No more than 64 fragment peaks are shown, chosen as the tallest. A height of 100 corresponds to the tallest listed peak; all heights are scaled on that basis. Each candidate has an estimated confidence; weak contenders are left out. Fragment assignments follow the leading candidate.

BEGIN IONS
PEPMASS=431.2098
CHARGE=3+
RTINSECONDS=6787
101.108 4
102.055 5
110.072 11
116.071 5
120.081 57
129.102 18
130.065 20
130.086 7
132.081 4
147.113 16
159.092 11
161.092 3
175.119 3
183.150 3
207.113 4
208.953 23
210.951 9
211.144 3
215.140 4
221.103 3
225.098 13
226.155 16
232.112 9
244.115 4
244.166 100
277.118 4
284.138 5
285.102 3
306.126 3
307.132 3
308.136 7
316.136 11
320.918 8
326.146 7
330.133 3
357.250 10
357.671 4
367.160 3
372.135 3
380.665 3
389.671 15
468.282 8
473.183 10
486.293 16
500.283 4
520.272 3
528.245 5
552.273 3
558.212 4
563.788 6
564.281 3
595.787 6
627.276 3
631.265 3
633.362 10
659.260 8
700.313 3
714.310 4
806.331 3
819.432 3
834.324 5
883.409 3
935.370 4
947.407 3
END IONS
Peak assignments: {"y1 +K": 147.113, "y2 +P": 244.166, "y3 +I": 357.250, "y4 +E": 486.293, "y5 +F": 633.362, "y6 +W": 819.432, "y8 2+ +HM(+15.99)": 552.273, "y9 2+ +S": 595.787, "b3 +TSH": 326.146, "b4 +M(+15.99)": 473.183, "b5 +W": 659.260, "b5 2+": 330.133, "b6 +F": 806.331, "b7 +E": 935.370, "y1-H2O": 129.102, "y1-NH3": 130.086, "y2-H2O": 226.155, "y4-H2O": 468.282, "y8-CH4SO 2+": 520.272, "y9-CH4SO 2+": 563.788, "b3-H2O": 308.136, "a2": 161.092, "a5": 631.265, "int. IP-CO": 183.150, "int. IP": 211.144, "int. SH": 225.098, "int. FE": 277.118, "int. HM(+15.99)": 285.102, "int. SHM(+15.99)": 372.135, "int. SHM(+15.99)W": 558.212, "imm(K)": 101.108, "imm(E)": 102.055, "imm(H)": 110.072, "imm(F)": 120.081, "imm(W)": 159.092}
Possible peptides:
- TSHM(+15.99)WFEIPK: 99%
Formula: C60H86N14O16S
Calculated mass: 1290.6067 Da
Precursor mass error: +0.7 ppm
Matched intensity: 69%
Cleavages seen: 9 of 9
Organism: Homo sapiens
Measured neutral mass: 1290.608 Da

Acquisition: The specimen is from Homo sapiens. Recorded for this sample: method: Q Exactive, LC-MS/MS. Proteins were cut into peptides with trypsin. Acquired with HCD fragmentation.